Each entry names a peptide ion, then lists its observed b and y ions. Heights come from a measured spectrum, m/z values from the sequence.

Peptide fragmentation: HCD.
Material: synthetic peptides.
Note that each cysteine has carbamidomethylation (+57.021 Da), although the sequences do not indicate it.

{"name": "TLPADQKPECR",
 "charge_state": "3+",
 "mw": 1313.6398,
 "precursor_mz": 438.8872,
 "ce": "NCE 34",
 "mz": [175.119,215.139,281.126,335.150,345.174,409.203,464.192,466.716,502.235,550.761,561.245,689.340,817.398,932.425,1003.463],
 "intensity": [0.12,0.11,0.07,0.22,0.05,0.03,0.05,0.06,0.18,0.18,1.00,0.18,0.11,0.11,0.09],
 "ion": ["y1","b2","y4^2+","y2","y5^2+","y6^2+","y3","y7^2+","y8^2+","y9^2+","y4","y5","y6","y7","y8"]}

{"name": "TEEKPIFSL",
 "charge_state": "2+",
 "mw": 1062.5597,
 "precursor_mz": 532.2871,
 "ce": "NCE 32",
 "mz": [132.102,219.134,231.098,360.140,366.202,423.224,488.235,576.339,585.288,698.372,704.434,833.477,845.440,932.472,962.519],
 "intensity": [0.58,1.00,0.68,0.14,0.09,0.02,0.09,0.38,0.05,0.28,0.17,0.42,0.31,0.11,0.07],
 "ion": ["y1","y2","b2","b3","y3","b7^2+","b4","y5","b5","b6","y6","y7","b7","b8","y8"]}

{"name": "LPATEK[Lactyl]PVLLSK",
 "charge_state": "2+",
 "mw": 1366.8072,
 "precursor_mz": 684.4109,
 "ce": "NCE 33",
 "mz": [147.113,211.144,234.145,282.181,347.229,383.229,405.224,428.779,454.758,460.313,511.300,512.271,543.824,559.381,579.342,627.869,656.434,712.388,809.440,856.550,908.509,985.593,1021.593,1086.641,1157.678,1254.730],
 "intensity": [0.22,0.40,0.58,0.16,0.30,0.07,0.04,0.05,0.07,0.20,0.02,0.05,0.08,0.02,0.03,0.96,1.00,0.19,0.03,0.41,0.28,0.29,0.19,0.62,0.64,0.15],
 "ion": ["y1","b2","y2","b3","y3","b4","b7^2+","y7^2+","b8^2+","y4","b9^2+","b5","y9^2+","y5","y10^2+","y11^2+","y6","b6","b7","y7","b8","y8","b9","y9","y10","y11"]}